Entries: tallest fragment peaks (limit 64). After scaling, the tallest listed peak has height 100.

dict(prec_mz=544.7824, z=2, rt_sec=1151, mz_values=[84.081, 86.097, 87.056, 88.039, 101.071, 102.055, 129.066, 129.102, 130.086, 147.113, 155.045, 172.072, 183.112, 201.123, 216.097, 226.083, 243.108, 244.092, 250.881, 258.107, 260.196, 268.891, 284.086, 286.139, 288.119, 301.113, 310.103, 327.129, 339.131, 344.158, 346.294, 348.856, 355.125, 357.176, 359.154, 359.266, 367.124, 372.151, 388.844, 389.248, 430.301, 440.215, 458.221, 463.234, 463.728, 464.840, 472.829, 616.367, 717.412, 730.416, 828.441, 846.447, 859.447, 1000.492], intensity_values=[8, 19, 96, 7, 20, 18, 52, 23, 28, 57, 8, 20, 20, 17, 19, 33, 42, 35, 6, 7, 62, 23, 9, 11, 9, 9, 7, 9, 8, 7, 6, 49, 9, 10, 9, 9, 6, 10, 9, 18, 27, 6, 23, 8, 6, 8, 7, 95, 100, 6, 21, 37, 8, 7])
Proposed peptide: AGNETADAVLK
Conf.: almost certain, 99%
Modifications: none | Elemental formula: C45H77N13O18 | Theoretical neutral mass: 1087.5510 Da | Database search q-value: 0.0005 | Precursor neutral mass: 1087.550 Da | Stretches of unproven order: A1-G2, A6-D7
Peak identities:
147.113 → y1 +K
260.196 → y2 +L
359.266 → y3 +V
430.301 → y4 +A
616.367 → y6 +AD
717.412 → y7 +T
846.447 → y8 +E
129.066 → b2 +AG
243.108 → b3 +N
372.151 → b4 +E
129.102 → y1-H2O
130.086 → y1-NH3
828.441 → y8-H2O
1000.492 → y10-NH3
226.083 → b3-NH3
355.125 → b4-NH3
101.071 → a2
344.158 → a4
172.072 → int. GN
216.097 → int. NE-CO
244.092 → int. NE
258.107 → int. ADA
286.139 → int. DAV
288.119 → int. TAD
301.113 → int. GNE
357.176 → int. ADAV
359.154 → int. TADA
84.081 → imm(K-NH3)
86.097 → imm(L/I)
87.056 → imm(N)
88.039 → imm(D)
102.055 → imm(E)

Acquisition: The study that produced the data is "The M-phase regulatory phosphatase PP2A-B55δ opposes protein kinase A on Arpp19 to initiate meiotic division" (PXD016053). Species: Xenopus laevis. Proteolysis was carried out with trypsin. Acquisition was done on Q Exactive Plus.